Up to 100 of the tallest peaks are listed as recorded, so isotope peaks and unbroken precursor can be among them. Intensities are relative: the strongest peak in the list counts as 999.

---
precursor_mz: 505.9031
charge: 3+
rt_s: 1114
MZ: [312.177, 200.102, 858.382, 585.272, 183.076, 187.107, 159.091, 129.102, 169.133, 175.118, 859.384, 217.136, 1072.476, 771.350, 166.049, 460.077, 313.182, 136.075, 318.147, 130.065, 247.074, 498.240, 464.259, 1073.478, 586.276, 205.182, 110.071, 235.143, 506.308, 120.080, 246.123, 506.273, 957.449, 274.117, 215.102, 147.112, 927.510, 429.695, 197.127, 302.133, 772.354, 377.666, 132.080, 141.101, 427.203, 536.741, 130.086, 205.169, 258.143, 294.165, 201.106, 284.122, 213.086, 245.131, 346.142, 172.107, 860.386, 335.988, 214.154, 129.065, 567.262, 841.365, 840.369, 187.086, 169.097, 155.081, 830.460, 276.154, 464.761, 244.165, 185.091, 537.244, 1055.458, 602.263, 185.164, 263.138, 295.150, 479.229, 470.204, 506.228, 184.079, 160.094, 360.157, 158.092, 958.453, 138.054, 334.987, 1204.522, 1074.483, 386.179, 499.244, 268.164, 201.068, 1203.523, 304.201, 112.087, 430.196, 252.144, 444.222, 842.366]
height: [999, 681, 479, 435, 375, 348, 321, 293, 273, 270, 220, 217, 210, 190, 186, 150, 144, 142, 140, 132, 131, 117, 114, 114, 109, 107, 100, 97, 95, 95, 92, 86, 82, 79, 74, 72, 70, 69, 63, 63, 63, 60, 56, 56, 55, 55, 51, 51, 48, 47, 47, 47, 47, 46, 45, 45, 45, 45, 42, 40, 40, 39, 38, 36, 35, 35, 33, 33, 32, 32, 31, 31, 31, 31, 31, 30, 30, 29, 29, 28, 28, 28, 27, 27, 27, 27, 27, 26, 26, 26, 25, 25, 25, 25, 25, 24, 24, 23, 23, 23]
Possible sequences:
  AQIMN(+0.98)VSWSADHR: 99%
Modified residues: deamidation on N5
Elemental formula: C64H98N20O21S
Mass error: -4.0 ppm
Matched intensity: 70%
Protein match: Lipoamide acyltransferase component of branched-chain alpha-keto acid dehydrogenase complex, mitochondrial (Dbt, P53395)
Residues: 441-453
Taxon: Mus musculus
Neutral mass: 1514.687 Da
Order not fixed by the main ion series: A1-Q2
Fragment annotation: H immonium = 110.071, R-NH3 immonium = 112.087, y1-NH3 = 158.092, W immonium = 159.091, W immonium 13C = 160.094, int(VS-H2O) = 169.097, a2 = 172.107, y1 = 175.118, b2-NH3 = 183.076, b2-NH3 13C = 184.079, int(VS) = 187.107, b2 = 200.102, b2 13C = 201.106, int(N(+0.98)V) = 215.102, int(IM-CO) = 217.136, int(IM) = 245.131, int(SW-CO) = 246.123, int(MN(+0.98)) = 247.074, int(SW) = 274.117, int(N(+0.98)VS-H2O) = 284.122, y2-H2O = 294.165, y2-NH3 = 295.150, int(N(+0.98)VS) = 302.133, y2 = 312.177, y2 13C = 313.182, int(MN(+0.98)V) = 346.142, int(IMN(+0.98)) = 360.157, y6-NH3++ = 377.666, y6++ = 386.179, y3 = 427.203, y7++ = 429.695, y7++ 13C = 430.196, b4 = 444.222, y8++ = 479.229, y4 = 498.240, y4 13C = 499.244, y9++ = 536.741, y9++ 13C = 537.244, y5-H2O = 567.262, y5 = 585.272, y5 13C = 586.276, y10++ = 602.263, y6 = 771.350, y6 13C = 772.354, y7-H2O = 840.369, y7-H2O 13C = 841.365, y7-H2O 13C2 = 842.366, y7 = 858.382, y7 13C = 859.384, y7 13C2 = 860.386, y8 = 957.449, y8 13C = 958.453, y9-NH3 = 1055.458, y9 = 1072.476, y9 13C = 1073.478, y9 13C2 = 1074.483, y10 = 1203.523, b11 = 1204.522

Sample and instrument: The biological material was derived from Mus musculus. Peptides were produced with trypsin as the protease. Note that the data were acquired on Q Exactive with HCD fragmentation.